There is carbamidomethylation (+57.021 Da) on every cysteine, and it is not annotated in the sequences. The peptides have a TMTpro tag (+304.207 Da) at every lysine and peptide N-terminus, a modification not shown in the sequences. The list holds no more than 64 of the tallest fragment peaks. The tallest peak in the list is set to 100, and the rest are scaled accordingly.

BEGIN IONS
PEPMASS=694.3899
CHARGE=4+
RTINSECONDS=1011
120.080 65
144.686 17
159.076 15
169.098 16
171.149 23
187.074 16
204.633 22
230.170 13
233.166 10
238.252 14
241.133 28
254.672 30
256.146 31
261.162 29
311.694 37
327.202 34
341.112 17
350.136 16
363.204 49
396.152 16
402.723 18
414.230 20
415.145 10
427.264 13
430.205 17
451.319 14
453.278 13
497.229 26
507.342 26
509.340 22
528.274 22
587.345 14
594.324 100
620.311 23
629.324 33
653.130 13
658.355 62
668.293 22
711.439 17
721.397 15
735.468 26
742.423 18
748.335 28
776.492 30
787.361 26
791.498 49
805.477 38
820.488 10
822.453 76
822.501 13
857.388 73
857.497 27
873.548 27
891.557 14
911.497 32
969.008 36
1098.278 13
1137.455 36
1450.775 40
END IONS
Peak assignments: y1 451.319, y2²⁺ 254.672, y3²⁺ 311.694, y4 735.468, y5 822.501, b3 721.397, b4 822.453, y5-NH3 805.477, immonium F 120.080
Peptide candidates:
  MWVTFLEGSSALNVLSLNGK (fairly high)
Modified residues: only the fixed ones | Formula: C114[13C]14H206N26[15N]4O35S | Explained intensity: 19% | Backbone bonds with an ion: 7 of 19 | Species: Homo sapiens | Neutral mass: 2773.530 Da

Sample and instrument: This one is from Homo sapiens. Sample details: run type: fraction series; material: spinal cord tissue; extract: high-pH reversed-phase peptide fraction; fraction: 55. Cleaved with trypsin. Note that the data were acquired on Orbitrap Astral with HCD fragmentation.